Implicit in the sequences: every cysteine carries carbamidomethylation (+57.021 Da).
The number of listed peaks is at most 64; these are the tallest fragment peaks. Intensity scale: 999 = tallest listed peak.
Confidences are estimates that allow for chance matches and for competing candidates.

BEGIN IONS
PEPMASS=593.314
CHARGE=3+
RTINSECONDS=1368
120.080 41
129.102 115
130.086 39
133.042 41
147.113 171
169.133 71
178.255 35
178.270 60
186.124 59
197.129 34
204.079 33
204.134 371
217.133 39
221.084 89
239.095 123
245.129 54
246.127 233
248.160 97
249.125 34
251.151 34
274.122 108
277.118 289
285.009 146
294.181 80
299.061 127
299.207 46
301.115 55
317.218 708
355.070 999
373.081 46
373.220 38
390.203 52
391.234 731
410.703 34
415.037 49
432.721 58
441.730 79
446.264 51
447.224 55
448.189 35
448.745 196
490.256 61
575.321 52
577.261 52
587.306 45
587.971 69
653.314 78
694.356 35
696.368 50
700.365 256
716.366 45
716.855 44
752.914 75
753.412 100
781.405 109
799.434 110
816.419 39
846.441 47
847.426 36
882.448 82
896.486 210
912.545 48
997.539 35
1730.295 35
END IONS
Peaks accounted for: y1 = 147.11, y2 = 248.16, y6 = 700.37, y7 = 799.43, y8 = 896.49, y8^2 = 448.75, y9 = 997.54, y12^2 = 696.37, y13^2 = 752.91, b2 = 274.12, b5 = 653.31, b6 = 781.41, b7 = 882.45, b7^2 = 441.73, b8^2 = 490.26, b12^2 = 716.37, b14^2 = 816.42, y1-H2O = 129.10, y1-NH3 = 130.09, b7-H2O^2 = 432.72, a1 = 133.04, a2 = 246.13, a6 = 753.41, prec-H2O^3 = 587.31
Sequences that fit:
1. CLLHEKTPVSEHVTK: almost certain, 99%
Modifications: only the fixed ones; Monoisotopic mass: 1776.9193 Da; Intensity explained: 33%; Cleavages seen: 10 of 14; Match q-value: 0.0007; Protein's organism: Mus musculus; Precursor neutral mass: 1776.920 Da; Cleavage: one end was not made by the enzyme

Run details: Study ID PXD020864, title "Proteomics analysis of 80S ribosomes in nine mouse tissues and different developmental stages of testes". In terms of species, the sample is from Mus musculus. Recorded for this sample: material: kidney; time: adult; extract: 80S ribosome (monosome) proteins. enzyme=trypsin. Instrument used: Orbitrap Fusion Lumos. Fragmentation used: HCD.